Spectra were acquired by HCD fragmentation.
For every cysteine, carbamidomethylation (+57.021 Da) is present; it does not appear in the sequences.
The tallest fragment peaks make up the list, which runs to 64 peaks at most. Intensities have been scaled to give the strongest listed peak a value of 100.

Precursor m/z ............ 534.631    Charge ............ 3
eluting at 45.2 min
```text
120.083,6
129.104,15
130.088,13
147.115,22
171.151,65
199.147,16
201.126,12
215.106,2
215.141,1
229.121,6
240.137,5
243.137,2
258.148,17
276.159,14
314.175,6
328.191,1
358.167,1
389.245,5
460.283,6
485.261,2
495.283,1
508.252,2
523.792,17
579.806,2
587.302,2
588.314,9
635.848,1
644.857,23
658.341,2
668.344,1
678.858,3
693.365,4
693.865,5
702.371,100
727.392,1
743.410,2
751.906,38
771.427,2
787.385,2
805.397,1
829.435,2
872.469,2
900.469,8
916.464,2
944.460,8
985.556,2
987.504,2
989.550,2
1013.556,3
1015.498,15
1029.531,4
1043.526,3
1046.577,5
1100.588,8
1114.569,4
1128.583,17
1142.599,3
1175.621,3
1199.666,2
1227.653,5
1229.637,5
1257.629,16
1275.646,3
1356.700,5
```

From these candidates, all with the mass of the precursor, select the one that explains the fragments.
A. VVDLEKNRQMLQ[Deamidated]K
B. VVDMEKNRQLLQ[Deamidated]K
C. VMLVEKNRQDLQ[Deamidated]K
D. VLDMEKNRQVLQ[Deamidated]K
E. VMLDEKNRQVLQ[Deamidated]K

A (VVDLEKNRQMLQ[Deamidated]K).

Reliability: confident, 98%
Assignments:
y1-H2O	129.10
y1-NH3	130.09
y1	147.12
a2	171.15
b2	199.15
internal-DL-CO	201.13
internal-DL	229.12
y2-H2O	258.15
y2	276.16
b3	314.18
y3	389.25
y8++	523.79
y9-NH3++	579.81
y9++	588.31
y10-H2O++	635.85
y10++	644.86
y11-H2O++	693.37
y11-NH3++	693.87
y11++	702.37
y12++	751.91
y8	1046.58
y9	1175.62